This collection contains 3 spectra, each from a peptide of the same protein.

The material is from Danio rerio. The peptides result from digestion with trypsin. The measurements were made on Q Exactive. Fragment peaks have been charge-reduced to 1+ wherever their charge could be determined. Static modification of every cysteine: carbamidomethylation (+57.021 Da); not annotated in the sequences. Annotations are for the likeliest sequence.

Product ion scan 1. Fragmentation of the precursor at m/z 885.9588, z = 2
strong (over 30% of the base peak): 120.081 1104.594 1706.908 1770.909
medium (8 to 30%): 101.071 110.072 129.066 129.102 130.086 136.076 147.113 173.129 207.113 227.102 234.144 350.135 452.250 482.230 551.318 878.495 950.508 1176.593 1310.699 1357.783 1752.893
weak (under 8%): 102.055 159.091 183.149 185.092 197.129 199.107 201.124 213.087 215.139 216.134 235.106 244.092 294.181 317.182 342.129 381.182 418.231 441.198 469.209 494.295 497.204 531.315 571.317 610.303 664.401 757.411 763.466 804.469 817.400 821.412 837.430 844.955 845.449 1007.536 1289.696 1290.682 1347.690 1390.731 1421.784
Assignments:
- y1 +K, 147.113
- y2 +S, 234.144
- y3 +M[Oxidation], 381.182
- y4 +T, 482.230
- y7 +PEI, 821.412
- y12, 1421.784
- b2 +SF, 235.106
- b3 +D, 350.135
- b4 +F, 497.204
- b7 +IAR, 837.430
- b8 +I, 950.508
- b10 +PE, 1176.593
- b11 +I, 1289.696
- b12 +T, 1390.731
- y1-H2O, 129.102
- y1-NH3, 130.086
- y2-H2O, 216.134
- y3-CH4SO, 317.182
- y4-CH4SO, 418.231
- y5-CH4SO, 531.315
- y7-CH4SO, 757.411
- y12-CH4SO, 1357.783
- a2, 207.113
- a4, 469.209
- prec, 1770.909
- imm E, 102.055
- imm F, 120.081
Call: SFDFIARIPEITM[Oxidation]SK
Estimated probability: 99%

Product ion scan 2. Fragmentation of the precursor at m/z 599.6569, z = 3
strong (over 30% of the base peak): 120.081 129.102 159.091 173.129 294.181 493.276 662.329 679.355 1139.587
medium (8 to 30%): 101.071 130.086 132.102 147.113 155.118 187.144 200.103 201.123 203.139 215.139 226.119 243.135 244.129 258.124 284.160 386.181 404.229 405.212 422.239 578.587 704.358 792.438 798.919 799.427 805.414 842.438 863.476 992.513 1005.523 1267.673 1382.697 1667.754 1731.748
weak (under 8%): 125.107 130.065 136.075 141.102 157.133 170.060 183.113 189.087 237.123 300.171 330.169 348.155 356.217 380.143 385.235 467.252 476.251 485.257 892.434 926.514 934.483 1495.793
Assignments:
- y1 +K, 147.113
- y2 +F, 294.181
- y3 +Q, 422.239
- y4 +A, 493.276
- y5 +W, 679.355
- y6 +I, 792.438
- y7 +A, 863.476
- y8 +E, 992.513
- y9 +F, 1139.587
- y10 +K, 1267.673
- y11 +D, 1382.697
- y12 +L, 1495.793
- y13++ +T, 798.919
- y14++ +S, 842.438
- b2 +LS, 201.123
- b8, 934.483
- b9 +A, 1005.523
- y1-H2O, 129.102
- y1-NH3, 130.086
- y3-H2O, 404.229
- y3-NH3, 405.212
- y4-NH3, 476.251
- y5-NH3, 662.329
- b2-H2O, 183.113
- b3-H2O, 284.160
- a2, 173.129
- int(TL-CO), 187.144
- int(ST), 189.087
- int(AQ), 200.103
- int(TL), 215.139
- int(DK), 244.129
- int(WA), 258.124
- int(IW), 300.171
- int(FEA), 348.155
- int(WAQ), 386.181
- imm Q, 101.071
- imm F, 120.081
- imm W, 159.091
- y13++ M+1, 799.427
Call: LSTLDKFEAIWAQFK
Estimated probability: 99%

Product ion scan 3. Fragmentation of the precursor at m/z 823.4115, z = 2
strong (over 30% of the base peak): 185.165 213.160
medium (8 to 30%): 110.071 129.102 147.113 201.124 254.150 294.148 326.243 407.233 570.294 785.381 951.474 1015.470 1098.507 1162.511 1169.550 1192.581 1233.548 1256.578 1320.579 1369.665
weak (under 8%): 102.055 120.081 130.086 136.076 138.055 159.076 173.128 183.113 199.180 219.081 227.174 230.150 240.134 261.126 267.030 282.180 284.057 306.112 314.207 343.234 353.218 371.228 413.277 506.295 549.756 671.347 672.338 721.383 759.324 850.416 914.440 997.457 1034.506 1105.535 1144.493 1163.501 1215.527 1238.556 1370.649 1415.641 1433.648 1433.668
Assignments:
- y1 +K, 147.113
- y2 +M[Oxidation], 294.148
- y3 +L, 407.233
- y4 +Y, 570.294
- y5 +T, 671.347
- y6 +N, 785.381
- y8 +TE, 1015.470
- y9 +M[Oxidation], 1162.511
- y10 +A, 1233.548
- y11 +S, 1320.579
- y12 +L, 1433.668
- b2 +VL, 213.160
- b3 +L, 326.243
- b4 +S, 413.277
- y1-H2O, 129.102
- y1-NH3, 130.086
- y2-CH4SO, 230.150
- y3-CH4SO, 343.234
- y4-CH4SO, 506.295
- y6-CH4SO, 721.383
- y8-CH4SO, 951.474
- y8-H2O, 997.457
- y9-CH4SO, 1098.507
- y9-H2O, 1144.493
- y10-CH4SO, 1169.550
- y10-H2O, 1215.527
- y11-CH4SO, 1256.578
- y12-CH4SO, 1369.665
- y12-H2O, 1415.641
- a2, 185.165
- int(SA), 159.076
- int(LS-CO), 173.128
- int(LS-H2O), 183.113
- int(LL-CO), 199.180
- int(LS), 201.124
- int(AM[Oxidation]), 219.081
- int(LL), 227.174
- int(LM[Oxidation]), 261.126
- int(SAM[Oxidation]), 306.112
- int(LLS), 314.207
- imm E, 102.055
- imm Y, 136.076
Call: VLLSAM[Oxidation]TENTYLM[Oxidation]K
Estimated probability: 99%

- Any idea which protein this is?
  Vitellogenin 7 precursor (vtg7, A3KMS4).

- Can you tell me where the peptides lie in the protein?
  VLLSAMTENTYLMK (58-71), LSTLDKFEAIWAQFK (342-356), SFDFIARIPEITMSK (1308-1322).

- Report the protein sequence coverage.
  Of the 1358 residues in the protein, the peptides cover 44, or 3%.